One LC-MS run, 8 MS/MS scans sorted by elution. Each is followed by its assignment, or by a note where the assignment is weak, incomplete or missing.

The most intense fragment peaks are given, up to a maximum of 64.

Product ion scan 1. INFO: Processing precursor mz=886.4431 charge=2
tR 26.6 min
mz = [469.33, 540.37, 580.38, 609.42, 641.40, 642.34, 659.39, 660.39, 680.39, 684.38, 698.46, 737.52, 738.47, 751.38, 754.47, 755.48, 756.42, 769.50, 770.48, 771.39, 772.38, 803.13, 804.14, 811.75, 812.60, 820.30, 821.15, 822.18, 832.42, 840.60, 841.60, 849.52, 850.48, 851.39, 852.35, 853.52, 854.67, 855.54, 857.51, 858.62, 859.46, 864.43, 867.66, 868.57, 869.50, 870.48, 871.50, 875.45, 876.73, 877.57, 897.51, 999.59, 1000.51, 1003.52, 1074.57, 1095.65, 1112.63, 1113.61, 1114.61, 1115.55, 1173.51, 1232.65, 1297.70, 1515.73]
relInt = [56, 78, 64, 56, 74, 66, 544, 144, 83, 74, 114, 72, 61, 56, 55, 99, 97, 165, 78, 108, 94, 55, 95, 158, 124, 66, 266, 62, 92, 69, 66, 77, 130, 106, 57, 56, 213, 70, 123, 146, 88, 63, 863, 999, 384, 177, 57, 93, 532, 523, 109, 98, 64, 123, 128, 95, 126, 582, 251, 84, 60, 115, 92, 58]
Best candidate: AALAAAASAAQN[Deamidated]TPSGTNAL
Match confidence: probable
PTMs: deamidation on N12
Molecular formula: C73H122N22O29
Intensity explained: 31%
Cleavages seen: 7 of 19
Taxon: Homo sapiens
Neutral mass: 1770.872 Da
Fragment assignments: b6 at 469.33, b7 at 540.37, b8-H2O at 609.42, y7-H2O at 641.40, y7 at 659.39, y7 13C at 660.39, b9-H2O at 680.39, b9 at 698.46, b10-H2O at 751.38, b10 at 769.50, b10 13C at 770.48, y9-H2O at 857.51, y9 at 875.45, b11 at 897.51, y10 at 1003.52, y11 at 1074.57, b13-H2O at 1095.65, b13 at 1113.61, b13 13C at 1114.61, y13 at 1232.65, b15 at 1297.70

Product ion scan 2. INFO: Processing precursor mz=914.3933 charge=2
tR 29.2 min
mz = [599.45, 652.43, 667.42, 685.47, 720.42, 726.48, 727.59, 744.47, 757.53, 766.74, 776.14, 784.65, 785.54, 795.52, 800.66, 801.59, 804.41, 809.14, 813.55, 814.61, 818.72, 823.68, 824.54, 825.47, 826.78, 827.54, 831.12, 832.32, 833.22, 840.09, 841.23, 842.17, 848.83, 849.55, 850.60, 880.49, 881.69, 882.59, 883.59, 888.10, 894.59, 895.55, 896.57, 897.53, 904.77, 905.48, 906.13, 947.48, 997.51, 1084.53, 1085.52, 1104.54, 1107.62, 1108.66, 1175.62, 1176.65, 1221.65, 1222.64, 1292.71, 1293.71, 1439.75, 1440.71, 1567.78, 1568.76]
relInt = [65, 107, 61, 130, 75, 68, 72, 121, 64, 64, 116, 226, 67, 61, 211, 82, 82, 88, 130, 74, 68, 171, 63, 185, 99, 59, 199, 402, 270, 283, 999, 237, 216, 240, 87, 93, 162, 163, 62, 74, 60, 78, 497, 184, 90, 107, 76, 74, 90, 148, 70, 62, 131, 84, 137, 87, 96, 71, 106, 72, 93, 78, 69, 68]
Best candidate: N[Deamidated]GGLGSSGLSN[Deamidated]GTGSTM[Oxidation]EAL
Match confidence: likely
Neutral mass: 1826.772 Da
Fragment assignments: y6 at 667.42, b9-H2O at 726.48, b9 at 744.47, b10-H2O at 813.55, b10-H2O 13C at 814.61, y8 at 825.47, y9 at 882.59, y9 13C at 883.59, precursor-H2O^2 at 905.48, y10 at 997.51, y11 at 1084.53, y11 13C at 1085.52, b13 at 1104.54

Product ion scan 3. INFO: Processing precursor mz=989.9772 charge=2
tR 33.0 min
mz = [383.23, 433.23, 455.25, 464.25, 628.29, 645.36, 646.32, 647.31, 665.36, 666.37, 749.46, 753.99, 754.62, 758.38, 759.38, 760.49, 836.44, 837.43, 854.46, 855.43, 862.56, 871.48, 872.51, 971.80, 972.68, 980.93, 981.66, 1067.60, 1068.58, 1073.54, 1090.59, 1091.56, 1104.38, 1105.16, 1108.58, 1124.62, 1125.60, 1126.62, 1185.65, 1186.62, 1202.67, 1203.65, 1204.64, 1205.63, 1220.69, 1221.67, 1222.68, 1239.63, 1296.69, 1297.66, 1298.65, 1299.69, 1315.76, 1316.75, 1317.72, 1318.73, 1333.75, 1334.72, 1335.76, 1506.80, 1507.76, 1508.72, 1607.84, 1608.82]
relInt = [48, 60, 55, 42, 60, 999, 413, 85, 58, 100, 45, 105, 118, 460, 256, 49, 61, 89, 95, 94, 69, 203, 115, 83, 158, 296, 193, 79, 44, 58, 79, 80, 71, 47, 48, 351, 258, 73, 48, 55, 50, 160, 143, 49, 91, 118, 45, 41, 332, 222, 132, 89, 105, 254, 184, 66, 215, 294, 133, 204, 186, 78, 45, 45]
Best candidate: QQN[Deamidated]TPIGDGPVLLPDNHY
Match confidence: possible
Also possible: Q[Deamidated]QNTPIGDGPVLLPDNHY (unlikely); QQ[Deamidated]NTPIGDGPVLLPDNHY (unlikely)
These differ only in where the modification sits.
Taxon: Aequorea victoria
Neutral mass: 1977.940 Da
Fragment assignments (first sequence): y3 at 433.23, b4-H2O at 455.25, y5-NH3 at 628.29, y5 at 645.36, y5 13C at 646.32, b6-H2O at 665.36, b6-NH3 at 666.37, y14^2 at 753.99, y6 at 758.38, y6 13C at 759.38, b8-H2O at 837.43, y7-NH3 at 854.46, b8 at 855.43, y7 at 871.48, y7 13C at 872.51, precursor-H2O^2 at 980.93, y9 at 1067.60, y9 13C at 1068.58, b11-H2O at 1090.59, b11-NH3 at 1091.56, b11 at 1108.58, y10 at 1124.62, y10 13C at 1125.60, b12-H2O at 1203.65, b12 at 1221.67, y11 at 1239.63, y12 at 1296.69, y12 13C at 1297.66, b13-H2O at 1316.75, b13 at 1334.72, b13 13C at 1335.76, y14 at 1506.80, y14 13C at 1507.76, y15 at 1607.84, y15 13C at 1608.82

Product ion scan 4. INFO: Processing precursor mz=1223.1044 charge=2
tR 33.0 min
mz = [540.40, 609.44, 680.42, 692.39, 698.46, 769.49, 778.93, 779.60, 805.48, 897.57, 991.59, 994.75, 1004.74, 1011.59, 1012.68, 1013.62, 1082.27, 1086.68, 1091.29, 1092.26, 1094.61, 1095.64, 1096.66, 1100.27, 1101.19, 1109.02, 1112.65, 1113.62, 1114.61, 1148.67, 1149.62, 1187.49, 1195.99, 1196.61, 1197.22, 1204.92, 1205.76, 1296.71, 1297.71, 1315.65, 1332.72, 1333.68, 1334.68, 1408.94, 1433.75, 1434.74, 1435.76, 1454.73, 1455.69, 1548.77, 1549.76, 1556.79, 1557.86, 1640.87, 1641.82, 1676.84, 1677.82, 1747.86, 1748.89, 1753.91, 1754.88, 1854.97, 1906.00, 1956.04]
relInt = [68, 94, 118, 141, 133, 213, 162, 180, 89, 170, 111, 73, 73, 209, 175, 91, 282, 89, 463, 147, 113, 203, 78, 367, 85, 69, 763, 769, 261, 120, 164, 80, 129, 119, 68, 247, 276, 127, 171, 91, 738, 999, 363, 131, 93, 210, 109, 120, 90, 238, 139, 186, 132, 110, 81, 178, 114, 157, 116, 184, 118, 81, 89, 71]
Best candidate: AALAAAASAAQNTPSGTN[Deamidated]ALTTSSSPL
Match confidence: probable
PTMs: deamidation on N18
Molecular formula: C101H169N29O41
Intensity explained: 53%
Cleavages seen: 12 of 26
Taxon: Homo sapiens
Neutral mass: 2444.194 Da
Fragment assignments: b7 at 540.40, b8-H2O at 609.44, b9-H2O at 680.42, y7 at 692.39, b9 at 698.46, b10 at 769.49, y8 at 805.48, b11 at 897.57, y10 at 991.59, b12 at 1011.59, b13-H2O at 1094.61, b13-NH3 at 1095.64, b13-NH3 13C at 1096.66, b13 at 1112.65, y12 at 1149.62, b15 at 1296.71, y14-H2O at 1315.65, y14 at 1333.68, y14 13C at 1334.68, y15 at 1434.74, y15 13C at 1435.76, b17 at 1454.73, b17 13C at 1455.69, y16 at 1548.77, y16 13C at 1549.76, b19 at 1640.87, b19 13C at 1641.82, y17 at 1676.84, y17 13C at 1677.82, y18 at 1747.86, y18 13C at 1748.89, b20 at 1753.91, b20 13C at 1754.88, b21 at 1854.97, y20 at 1906.00, b22 at 1956.04

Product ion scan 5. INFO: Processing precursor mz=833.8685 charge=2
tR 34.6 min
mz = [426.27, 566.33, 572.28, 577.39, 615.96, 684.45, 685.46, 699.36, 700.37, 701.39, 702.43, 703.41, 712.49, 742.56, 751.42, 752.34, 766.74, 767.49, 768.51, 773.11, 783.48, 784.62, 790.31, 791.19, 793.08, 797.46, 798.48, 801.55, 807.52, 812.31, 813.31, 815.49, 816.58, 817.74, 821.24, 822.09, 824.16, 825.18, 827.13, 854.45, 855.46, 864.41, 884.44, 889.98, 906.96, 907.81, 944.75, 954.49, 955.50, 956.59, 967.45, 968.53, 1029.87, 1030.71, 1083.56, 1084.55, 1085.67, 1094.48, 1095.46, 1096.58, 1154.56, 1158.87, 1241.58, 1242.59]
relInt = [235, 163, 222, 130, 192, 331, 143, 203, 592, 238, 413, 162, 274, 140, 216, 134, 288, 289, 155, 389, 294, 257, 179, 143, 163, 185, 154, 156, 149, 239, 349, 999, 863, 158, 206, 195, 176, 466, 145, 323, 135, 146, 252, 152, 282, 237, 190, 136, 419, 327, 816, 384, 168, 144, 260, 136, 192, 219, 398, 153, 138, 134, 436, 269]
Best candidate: DNPVSAQAAIQSM[Oxidation]N[Deamidated]GF
Match confidence: probable
PTMs: oxidation on M13 and deamidation on N14
Molecular formula: C69H107N19O27S
Intensity explained: 43%
Cleavages seen: 8 of 15
Taxon: Homo sapiens
Neutral mass: 1665.722 Da
Fragment assignments: b4 at 426.27, b6-H2O at 566.33, y5 at 572.28, y6 at 700.37, y6 13C at 701.39, b7 at 712.49, b8 at 783.48, y7 at 813.31, precursor-H2O^2 at 825.18, b9 at 854.45, b9 13C at 855.46, y8 at 884.44, y9 at 955.50, y9 13C at 956.59, b10 at 967.45, b10 13C at 968.53, y10 at 1083.56, y10 13C at 1084.55, b11 at 1095.46, b11 13C at 1096.58, y11 at 1154.56, y12 at 1241.58, y12 13C at 1242.59

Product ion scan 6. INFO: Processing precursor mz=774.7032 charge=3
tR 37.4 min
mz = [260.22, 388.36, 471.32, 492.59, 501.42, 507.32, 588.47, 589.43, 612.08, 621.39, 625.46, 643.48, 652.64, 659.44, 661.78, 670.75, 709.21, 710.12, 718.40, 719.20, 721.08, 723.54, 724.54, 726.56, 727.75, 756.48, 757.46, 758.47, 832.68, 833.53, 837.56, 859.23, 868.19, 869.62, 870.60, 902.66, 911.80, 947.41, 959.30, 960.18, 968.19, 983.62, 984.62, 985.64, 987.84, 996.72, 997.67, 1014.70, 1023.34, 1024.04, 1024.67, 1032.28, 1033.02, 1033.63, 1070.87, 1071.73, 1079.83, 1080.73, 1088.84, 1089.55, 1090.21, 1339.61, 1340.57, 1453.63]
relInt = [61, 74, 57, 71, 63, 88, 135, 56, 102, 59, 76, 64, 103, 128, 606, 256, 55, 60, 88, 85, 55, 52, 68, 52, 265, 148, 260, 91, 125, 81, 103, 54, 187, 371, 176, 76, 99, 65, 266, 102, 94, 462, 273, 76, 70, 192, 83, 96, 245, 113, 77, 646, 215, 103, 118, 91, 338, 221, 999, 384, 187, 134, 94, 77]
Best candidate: TSSGSSPSSSSSNSVNPIASLGALQ
Match confidence: probable
PTMs: none
Molecular formula: C93H156N28O41
Intensity explained: 60%
Cleavages seen: 10 of 24
Taxon: Homo sapiens
Neutral mass: 2321.088 Da
Fragment assignments: y2 at 260.22, y4 at 388.36, y5 at 501.42, b6 at 507.32, y6 at 588.47, y6 13C at 589.43, b14-H2O^2 at 612.08, y7 at 659.44, b15-H2O^2 or b15-NH3^2 at 661.78, b15^2 at 670.75, b16-H2O^2 at 718.40, b16^2 at 727.75, b18^2 at 832.68, b19^2 at 868.19, y9 at 869.62, y9 13C at 870.60, b20-H2O^2 at 902.66, b20^2 at 911.80, b21^2 at 968.19, y10 at 983.62, y10 13C at 984.62, b22^2 at 996.72, b23^2 at 1032.28, b24-H2O^2 at 1079.83, b24^2 at 1088.84, b15 at 1339.61, b15 13C at 1340.57, b16 at 1453.63

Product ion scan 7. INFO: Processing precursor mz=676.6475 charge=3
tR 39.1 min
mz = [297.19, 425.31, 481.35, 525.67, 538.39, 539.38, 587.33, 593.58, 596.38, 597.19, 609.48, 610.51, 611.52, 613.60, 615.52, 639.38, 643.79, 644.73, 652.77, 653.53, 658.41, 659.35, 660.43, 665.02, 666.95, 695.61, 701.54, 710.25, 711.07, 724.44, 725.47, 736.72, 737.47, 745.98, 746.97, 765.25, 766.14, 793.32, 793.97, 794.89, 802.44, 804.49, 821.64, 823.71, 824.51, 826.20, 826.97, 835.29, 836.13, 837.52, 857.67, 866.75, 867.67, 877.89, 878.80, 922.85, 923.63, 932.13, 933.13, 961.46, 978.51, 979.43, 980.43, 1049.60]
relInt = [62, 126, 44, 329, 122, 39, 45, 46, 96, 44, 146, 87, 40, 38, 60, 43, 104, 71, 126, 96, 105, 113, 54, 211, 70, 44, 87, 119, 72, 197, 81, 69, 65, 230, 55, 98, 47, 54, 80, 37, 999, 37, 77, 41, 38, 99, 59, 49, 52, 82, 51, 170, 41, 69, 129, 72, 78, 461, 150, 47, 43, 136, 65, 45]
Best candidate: N[Deamidated]GTLDHPDQPDLDAIKMF
Match confidence: probable
PTMs: deamidation on N1
Molecular formula: C88H134N22O31S
Intensity explained: 59%
Cleavages seen: 11 of 17
Taxon: Homo sapiens
Neutral mass: 2026.921 Da
Fragment assignments: y2 at 297.19, y3 at 425.31, y9^2 at 525.67, y4 at 538.39, y4 13C at 539.38, b11^2 at 596.38, y5 at 609.48, b6 at 639.38, b12^2 at 652.77, y12^2 at 695.61, b13-H2O^2 at 701.54, b13^2 at 710.25, y6 at 724.44, y6 13C at 725.47, b14^2 at 745.98, b15^2 at 802.44, y14^2 at 821.64, y7 at 837.52, b16^2 at 866.75, y15^2 at 877.89, b17^2 at 932.13, b9-H2O at 961.46, b9 at 979.43, b9 13C at 980.43, y9 at 1049.60

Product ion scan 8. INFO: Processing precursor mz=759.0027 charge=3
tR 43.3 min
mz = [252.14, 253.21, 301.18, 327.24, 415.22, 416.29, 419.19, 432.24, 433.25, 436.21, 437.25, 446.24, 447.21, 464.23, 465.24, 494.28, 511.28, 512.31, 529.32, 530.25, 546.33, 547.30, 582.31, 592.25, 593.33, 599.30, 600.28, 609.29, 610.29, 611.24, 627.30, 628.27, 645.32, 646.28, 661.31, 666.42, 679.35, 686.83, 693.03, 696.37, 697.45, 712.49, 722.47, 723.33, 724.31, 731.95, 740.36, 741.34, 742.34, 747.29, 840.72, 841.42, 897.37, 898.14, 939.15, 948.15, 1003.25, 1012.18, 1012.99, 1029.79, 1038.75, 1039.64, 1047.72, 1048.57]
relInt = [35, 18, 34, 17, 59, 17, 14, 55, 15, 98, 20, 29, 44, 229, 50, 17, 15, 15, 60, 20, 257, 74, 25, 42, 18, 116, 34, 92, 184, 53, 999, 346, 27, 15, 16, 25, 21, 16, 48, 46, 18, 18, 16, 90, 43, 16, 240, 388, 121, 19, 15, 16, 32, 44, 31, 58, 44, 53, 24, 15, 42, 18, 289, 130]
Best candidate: N[Deamidated]GGLGSSGLSN[Deamidated]GTGSTMEALTQAY
Match confidence: possible
Neutral mass: 2273.986 Da
Fragment assignments: y4-H2O at 464.23, a7 at 546.33, b20^2 at 897.37, b21^2 at 948.15, b22^2 at 1012.18, b23^2 at 1047.72

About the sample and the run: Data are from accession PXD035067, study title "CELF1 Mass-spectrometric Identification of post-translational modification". The sample comes from Homo sapiens. Conditions of this sample: strain: MCF-10A; material: cells, GFP-CELF1 immunoprecipitate gel band; genotype: overexpression of GFP-tagged wild-type CELF1; extract: chymotrypsin digest. Protease: chymotrypsin. Measured on Orbitrap Fusion Lumos (CID). MS2 resolution: low (0.5 m/z tolerance).